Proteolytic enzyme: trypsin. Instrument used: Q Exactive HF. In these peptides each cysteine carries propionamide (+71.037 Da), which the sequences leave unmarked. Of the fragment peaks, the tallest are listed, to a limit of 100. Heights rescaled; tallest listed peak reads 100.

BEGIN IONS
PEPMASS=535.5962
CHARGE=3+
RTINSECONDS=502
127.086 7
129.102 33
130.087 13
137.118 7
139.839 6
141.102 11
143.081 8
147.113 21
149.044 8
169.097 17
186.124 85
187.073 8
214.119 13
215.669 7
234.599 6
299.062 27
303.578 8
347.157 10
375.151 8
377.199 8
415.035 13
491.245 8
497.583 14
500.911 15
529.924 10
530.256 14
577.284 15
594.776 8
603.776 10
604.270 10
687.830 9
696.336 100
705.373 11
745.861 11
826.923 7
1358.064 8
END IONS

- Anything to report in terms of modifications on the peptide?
  No, nothing to report.

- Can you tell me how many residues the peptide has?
  Number of residues: 14.

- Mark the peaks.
  y1 at 147.113; y3 at 377.199; y5 at 577.284; y6 at 705.373; y10++ at 603.776; y12++ at 696.336; y13++ at 745.861; y13+++ at 497.583; b2 at 214.119; y1-H2O at 129.102; y1-NH3 at 130.087; y9-H2O++ at 530.256; y10-H2O++ at 594.776; y12-NH3++ at 687.830; a2 at 186.124; p-NH3+++ at 529.924

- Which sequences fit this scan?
  1. NVGKEENEKAETEK	99%